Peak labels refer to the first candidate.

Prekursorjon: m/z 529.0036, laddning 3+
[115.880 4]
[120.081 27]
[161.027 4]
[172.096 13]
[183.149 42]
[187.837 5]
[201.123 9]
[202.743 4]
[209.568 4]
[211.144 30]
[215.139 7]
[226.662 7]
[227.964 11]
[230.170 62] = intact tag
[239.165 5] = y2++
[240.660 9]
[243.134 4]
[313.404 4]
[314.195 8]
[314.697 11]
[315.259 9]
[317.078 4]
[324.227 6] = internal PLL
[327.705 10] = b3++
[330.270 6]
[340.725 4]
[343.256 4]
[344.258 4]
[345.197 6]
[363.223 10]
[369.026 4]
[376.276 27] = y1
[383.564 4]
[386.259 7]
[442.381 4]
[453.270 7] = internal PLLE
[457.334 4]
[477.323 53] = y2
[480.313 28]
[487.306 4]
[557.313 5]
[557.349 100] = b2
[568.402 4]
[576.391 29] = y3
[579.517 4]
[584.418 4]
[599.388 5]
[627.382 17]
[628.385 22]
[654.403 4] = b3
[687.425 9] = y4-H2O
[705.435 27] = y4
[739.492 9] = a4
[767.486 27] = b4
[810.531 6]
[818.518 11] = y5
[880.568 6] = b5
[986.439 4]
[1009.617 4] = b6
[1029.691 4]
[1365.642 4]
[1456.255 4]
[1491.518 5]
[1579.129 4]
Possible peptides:
1) [TMT6plex]-VK[Succinyl]PLLEVTK[TMT6plex]: very likely
Modified residues: a TMT 6/10/11-plex tag on the N-terminus, succinylation on K2 and a TMT 6/10/11-plex tag on K9 | Share of listed intensity explained: 50% | Cleavages seen: 7 of 8 | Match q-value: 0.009

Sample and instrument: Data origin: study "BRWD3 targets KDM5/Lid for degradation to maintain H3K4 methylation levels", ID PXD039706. Sample: Drosophila melanogaster. Experimental condition: material: embryos; time: 18-24 h after egg laying; extract: anti-HA immunoprecipitation; mixed conditions: BRWD3-HA IP and Oregon-R control IP, 3 replicates each. Peptides were produced with trypsin as the protease. Tandem mass spectra were obtained on Orbitrap Fusion by means of HCD fragmentation.